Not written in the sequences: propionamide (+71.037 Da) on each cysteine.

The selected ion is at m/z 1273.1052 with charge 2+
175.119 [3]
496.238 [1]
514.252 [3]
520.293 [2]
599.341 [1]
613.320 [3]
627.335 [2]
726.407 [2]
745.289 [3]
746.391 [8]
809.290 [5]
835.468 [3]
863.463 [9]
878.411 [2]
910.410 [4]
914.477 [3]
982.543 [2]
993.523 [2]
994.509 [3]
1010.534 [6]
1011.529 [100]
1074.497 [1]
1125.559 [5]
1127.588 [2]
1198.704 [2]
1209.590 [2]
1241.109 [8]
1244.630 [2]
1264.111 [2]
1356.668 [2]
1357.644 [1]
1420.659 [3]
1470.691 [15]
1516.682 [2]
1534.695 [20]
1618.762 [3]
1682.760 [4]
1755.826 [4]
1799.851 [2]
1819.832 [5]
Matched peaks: y1+ = 175.119 | b5-H2O+ = 496.238 | b5+ = 514.252 | y4+ = 520.293 | a6+ = 599.341 | b6+ = 627.335 | b7+ = 726.407 | y6+ = 746.391 | a8+ = 835.468 | b8+ = 863.463 | y15-CH4SO++ = 878.411 | y15++ = 910.410 | y8+ = 914.477 | a9+ = 982.543 | y9-H2O+ = 993.523 | y9-NH3+ = 994.509 | b9+ = 1010.534 | y9+ = 1011.529 | b10+ = 1125.559 | y11-CH4SO+ = 1209.590 | precursor-CH4SO++ = 1241.109 | precursor-H2O++ = 1264.111 | y12-CH4SO+ = 1356.668 | y12+ = 1420.659 | b13-CH4SO+ = 1470.691 | b13-H2O+ = 1516.682 | b13+ = 1534.695 | y14-CH4SO+ = 1618.762 | y14+ = 1682.760 | y15-CH4SO+ = 1755.826 | b16+ = 1799.851 | y15+ = 1819.832
Putative peptide: LGIDDLVHFDFM[Oxidation]DPPAPETLMR
Estimated confidence: 99%
Other possibilities: n/a
Chemical formula: C114H173N27O35S2; Intensity explained: 92%; Cleavages seen: 11 of 21; Source protein: ATP-dependent RNA helicase DHX15 (DHX15, O43143); Protein's organism: Homo sapiens; Observed mass: 2544.196 Da

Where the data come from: In terms of species, the sample is from Homo sapiens. Recorded for this sample: material: anti-Flag immunoprecipitate from whole-cell lysate; extract: Flag affinity pull-down, SDS-PAGE gel bands. Peptides were produced with trypsin as the protease. For these measurements the instrument was Q Exactive HF and fragmentation was done by HCD.